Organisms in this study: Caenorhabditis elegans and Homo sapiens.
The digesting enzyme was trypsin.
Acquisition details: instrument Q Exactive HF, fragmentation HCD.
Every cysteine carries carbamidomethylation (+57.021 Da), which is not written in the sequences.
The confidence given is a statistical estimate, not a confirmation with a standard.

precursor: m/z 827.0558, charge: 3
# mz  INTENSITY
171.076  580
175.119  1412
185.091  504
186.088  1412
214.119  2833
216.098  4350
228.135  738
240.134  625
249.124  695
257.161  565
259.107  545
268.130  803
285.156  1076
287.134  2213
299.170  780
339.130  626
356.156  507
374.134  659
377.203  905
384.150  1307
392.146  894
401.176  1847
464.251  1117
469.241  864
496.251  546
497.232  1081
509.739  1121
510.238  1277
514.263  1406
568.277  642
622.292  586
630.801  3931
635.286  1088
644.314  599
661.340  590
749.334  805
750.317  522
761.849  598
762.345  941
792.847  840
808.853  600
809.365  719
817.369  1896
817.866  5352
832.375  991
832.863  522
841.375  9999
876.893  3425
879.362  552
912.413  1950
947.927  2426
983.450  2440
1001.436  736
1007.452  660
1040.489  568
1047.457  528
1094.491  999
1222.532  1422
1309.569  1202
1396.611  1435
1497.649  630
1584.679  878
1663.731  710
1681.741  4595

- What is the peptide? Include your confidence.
  TNANLAAAAPSTSSGASKEDEETEK, probability 99%

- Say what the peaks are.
  185.091 -> PS internal, 186.088 -> NA internal, 214.119 -> AAA internal, 216.098 -> b2, 228.135 -> NL internal, 240.134 -> AAP internal, 285.156 -> AAAA internal, 287.134 -> b3, 299.170 -> ANL internal, 377.203 -> y3, 384.150 -> b4-NH3, 401.176 -> b4, 496.251 -> b5-H2O, 497.232 -> b5-NH3, 514.263 -> b5, 568.277 -> b6-NH3, 635.286 -> y5, 749.334 -> y14^2+, 750.317 -> y6, 792.847 -> y15^2+, 832.375 -> y16-H2O^2+, 832.863 -> y16-NH3^2+, 841.375 -> y16^2+, 876.893 -> y17^2+, 879.362 -> y7, 912.413 -> y18^2+, 947.927 -> y19^2+, 983.450 -> y20^2+, 1007.452 -> y8, 1094.491 -> y9, 1222.532 -> y11, 1309.569 -> y12, 1396.611 -> y13, 1497.649 -> y14, 1584.679 -> y15, 1663.731 -> y16-H2O, 1681.741 -> y16

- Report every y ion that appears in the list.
  y3, y5, y6, y7, y8, y9, y11, y12, y13, y14, y15, y16, y17, y18, y19 and y20.